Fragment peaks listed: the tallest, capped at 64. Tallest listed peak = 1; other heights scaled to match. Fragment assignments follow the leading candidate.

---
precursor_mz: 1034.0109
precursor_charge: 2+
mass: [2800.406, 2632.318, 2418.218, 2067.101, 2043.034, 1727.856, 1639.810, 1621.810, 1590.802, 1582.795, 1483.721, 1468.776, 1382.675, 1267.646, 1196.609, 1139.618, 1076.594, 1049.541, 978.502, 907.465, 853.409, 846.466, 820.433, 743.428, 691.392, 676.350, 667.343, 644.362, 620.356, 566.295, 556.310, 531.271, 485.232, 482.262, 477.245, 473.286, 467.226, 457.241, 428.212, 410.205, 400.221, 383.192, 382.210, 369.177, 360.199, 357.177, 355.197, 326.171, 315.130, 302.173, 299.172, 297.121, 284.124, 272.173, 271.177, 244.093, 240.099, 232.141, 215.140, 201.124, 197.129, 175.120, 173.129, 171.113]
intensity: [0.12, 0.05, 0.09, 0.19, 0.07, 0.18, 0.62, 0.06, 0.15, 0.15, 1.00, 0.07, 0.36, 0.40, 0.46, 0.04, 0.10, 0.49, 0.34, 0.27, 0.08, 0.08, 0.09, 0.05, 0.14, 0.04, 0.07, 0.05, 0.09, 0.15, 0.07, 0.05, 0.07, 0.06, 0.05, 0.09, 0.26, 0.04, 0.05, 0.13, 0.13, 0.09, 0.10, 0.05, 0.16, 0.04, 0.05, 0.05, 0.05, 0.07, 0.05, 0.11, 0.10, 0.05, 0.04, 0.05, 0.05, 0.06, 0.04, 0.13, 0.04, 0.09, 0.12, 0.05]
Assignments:
- 171.113: GL internal
- 173.129: VT-CO internal
- 175.120: y1
- 201.124: VT internal
- 232.141: y2
- 240.099: b3-H2O
- 297.121: b4-H2O
- 299.172: GAGL internal
- 315.130: b4
- 360.199: y4
- 400.221: a5
- 410.205: b5-H2O
- 428.212: b5
- 457.241: a6
- 467.226: b6-H2O
- 473.286: y5
- 485.232: b6
- 566.295: b7-H2O
- 620.356: y6
- 667.343: b8-H2O
- 691.392: y7
- 820.433: y8
- 853.409: b10-H2O
- 907.465: y9
- 978.502: y10
- 1049.541: y11
- 1196.609: y12
- 1267.646: y13
- 1382.675: y14
- 1483.721: y15
- 1582.795: y16
- 1621.810: y17-H2O
- 1639.810: y17
Plausible peptides:
* EGAGLGVTDAFAASEAFLGAGR (confidence 99%)
Modified residues: none | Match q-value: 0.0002 | Protein: Glutamine--fructose-6-phosphate aminotransferase (Isomerizing) (glmS1, A0ABY3YVB5) | Residues: 58-79 | Organism: Streptomyces rimosus | Neutral mass: 2066.007 Da | Order taken from the database: E1-G4, G19-A20

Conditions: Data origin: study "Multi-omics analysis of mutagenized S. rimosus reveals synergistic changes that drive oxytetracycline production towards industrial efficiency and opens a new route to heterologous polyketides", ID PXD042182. Organism of origin: Streptomyces rimosus subsp. rimosus. Sample details: material: cells. Cleavage enzyme: trypsin. Spectrometer: Q Exactive HF. Charge deconvolution was applied to those fragments whose charge was readable.